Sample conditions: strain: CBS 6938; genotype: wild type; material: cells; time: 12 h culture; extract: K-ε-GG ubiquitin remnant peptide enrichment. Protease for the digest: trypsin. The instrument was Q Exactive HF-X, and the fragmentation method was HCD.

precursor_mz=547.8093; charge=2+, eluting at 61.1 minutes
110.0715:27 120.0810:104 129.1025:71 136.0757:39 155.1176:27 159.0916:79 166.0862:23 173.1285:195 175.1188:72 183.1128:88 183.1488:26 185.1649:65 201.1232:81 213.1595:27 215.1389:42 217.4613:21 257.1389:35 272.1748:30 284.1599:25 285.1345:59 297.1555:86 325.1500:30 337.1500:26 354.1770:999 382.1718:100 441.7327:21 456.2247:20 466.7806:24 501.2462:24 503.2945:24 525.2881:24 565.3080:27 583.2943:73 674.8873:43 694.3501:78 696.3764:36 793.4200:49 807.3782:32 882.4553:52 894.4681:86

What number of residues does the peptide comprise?
The peptide has 9 residues.

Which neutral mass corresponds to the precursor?
Take the m/z, subtract 1.00728, multiply what remains by 2, and you get 1093.604 Da.

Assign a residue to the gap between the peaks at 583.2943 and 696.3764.
With a residue mass of 113.0841, leucine or isoleucine (L/I) matches the gap of 113.0821.

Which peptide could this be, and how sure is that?
LVWLGVHDR [95%]

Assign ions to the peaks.
immonium W (159.0916); y5 (583.2943); y1 (175.1188); a2 (185.1649); y7 (882.4553); y6 (696.3764); immonium H (110.0715); b2 (213.1595); y7^2 (441.7327)

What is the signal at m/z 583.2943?
m/z 583.2943 = y5; the last 5 residues (GVHDR), charge 1+.

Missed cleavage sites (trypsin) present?
No missed cleavages.

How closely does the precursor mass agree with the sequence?
Error in ppm: +0.7 (calculated m/z 547.8089).